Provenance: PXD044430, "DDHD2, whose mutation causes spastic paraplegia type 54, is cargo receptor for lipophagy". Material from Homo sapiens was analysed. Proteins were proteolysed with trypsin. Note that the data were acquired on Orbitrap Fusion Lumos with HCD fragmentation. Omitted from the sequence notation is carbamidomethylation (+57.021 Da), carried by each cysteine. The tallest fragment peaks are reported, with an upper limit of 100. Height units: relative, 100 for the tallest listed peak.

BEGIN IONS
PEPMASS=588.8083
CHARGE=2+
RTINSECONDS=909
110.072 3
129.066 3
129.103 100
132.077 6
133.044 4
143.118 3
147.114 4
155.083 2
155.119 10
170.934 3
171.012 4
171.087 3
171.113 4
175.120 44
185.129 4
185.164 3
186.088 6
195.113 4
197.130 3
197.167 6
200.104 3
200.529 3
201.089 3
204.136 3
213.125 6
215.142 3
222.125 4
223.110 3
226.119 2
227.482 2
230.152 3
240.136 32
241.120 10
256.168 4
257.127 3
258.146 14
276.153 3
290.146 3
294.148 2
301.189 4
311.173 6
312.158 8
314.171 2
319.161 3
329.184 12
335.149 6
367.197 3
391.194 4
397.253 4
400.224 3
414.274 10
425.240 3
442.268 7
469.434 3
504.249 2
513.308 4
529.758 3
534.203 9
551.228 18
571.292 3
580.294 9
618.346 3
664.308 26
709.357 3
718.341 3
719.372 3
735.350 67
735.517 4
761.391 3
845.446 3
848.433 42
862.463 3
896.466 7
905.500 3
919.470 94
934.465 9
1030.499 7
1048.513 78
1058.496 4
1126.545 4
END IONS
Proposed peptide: KEALALCTDR, confident
Calculated monoisotopic mass: 1175.5969 Da | Error: +4.4 ppm | Matched intensity: 65% | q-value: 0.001 | Measured neutral mass: 1175.602 Da | Peptide ends: one end was not made by the enzyme | Residues whose order the peaks leave open: none
Fragment annotation: 919.470 y8, 1048.513 y9, 735.350 y6, 175.120 y1, 848.433 y7, 240.136 b2-H2O, 664.308 y5, 551.228 y4, 258.146 b2, 329.184 b3, 241.120 b2-NH3, 414.274 a4, 534.203 y4-NH3, 580.294 precursor-NH3++, 312.158 b3-NH3, 1030.499 y9-H2O, 442.268 b4, 311.173 b3-H2O, 391.194 y3, 185.129 int(AL), 513.308 b5, 256.168 int(ALA), 133.044 C(cam) immonium, 301.189 a3, 201.089 int(EA), 290.146 y2, 425.240 b4-NH3, 230.152 a2, 314.171 int(EAL)